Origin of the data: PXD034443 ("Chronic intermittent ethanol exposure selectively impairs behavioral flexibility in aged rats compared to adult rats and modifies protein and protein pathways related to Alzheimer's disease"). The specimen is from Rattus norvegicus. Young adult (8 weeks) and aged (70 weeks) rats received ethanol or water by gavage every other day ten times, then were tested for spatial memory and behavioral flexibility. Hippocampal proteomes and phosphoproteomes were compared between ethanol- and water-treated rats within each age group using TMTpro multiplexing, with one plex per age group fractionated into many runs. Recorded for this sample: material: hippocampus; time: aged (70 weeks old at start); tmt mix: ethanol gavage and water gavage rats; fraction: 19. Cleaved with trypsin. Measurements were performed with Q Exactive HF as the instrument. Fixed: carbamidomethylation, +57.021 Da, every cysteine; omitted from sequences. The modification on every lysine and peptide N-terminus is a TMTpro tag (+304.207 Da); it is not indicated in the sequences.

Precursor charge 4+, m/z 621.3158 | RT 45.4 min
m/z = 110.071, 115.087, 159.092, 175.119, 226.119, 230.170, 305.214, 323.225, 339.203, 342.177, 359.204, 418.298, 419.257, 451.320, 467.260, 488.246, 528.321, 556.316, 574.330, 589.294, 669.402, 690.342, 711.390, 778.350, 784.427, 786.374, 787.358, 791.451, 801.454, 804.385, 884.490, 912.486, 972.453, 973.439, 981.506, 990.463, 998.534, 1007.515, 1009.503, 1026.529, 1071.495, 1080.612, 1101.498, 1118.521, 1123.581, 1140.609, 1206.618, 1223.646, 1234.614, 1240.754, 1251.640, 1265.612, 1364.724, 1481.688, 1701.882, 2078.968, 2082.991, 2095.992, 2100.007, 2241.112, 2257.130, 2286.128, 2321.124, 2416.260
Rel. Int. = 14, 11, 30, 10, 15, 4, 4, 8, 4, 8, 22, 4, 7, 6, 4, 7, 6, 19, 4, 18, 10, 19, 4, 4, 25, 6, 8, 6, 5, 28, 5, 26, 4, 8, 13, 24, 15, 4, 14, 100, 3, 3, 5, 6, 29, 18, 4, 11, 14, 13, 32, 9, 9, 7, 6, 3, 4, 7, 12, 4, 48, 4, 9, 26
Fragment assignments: 175.119 y1, 359.204 y3, 488.246 y4, 589.294 y5, 690.342 y6, 804.385 y7, 990.463 y8, 1118.521 y9, 419.257 b1, 556.316 b2, 669.402 b3, 784.427 b4, 912.486 b5, 1026.529 b6, 1123.581 b7, 1251.640 b8, 1364.724 b9, 342.177 y3-NH3, 786.374 y7-H2O, 787.358 y7-NH3, 972.453 y8-H2O, 973.439 y8-NH3, 1101.498 y9-NH3, 1009.503 b6-NH3, 1234.614 b8-NH3, 528.321 a2, 884.490 a5, 998.534 a6, 1223.646 a8, 226.119 internal PQ, 339.203 internal PQL, 467.260 internal PQLQ, 110.071 imm(H), 159.092 imm(W), 305.214 intact tag
ID: NHLDQNPQLQWNTTEPSR
Estimated probability: 99%
Molecular formula: C100[13C]7H165N31[15N]2O35 | Calculated mass: 2481.2321 Da | Error: +0.8 ppm | Matched intensity: 69% | Bonds covered: 16 of 17 | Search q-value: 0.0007 | From protein: Gamma-aminobutyric acid type B receptor subunit 2 (Gabbr2, O88871) | Protein positions: 855-872 | Taxon: Rattus norvegicus | Observed mass: 2481.234 Da | Order taken from the database: P16-S17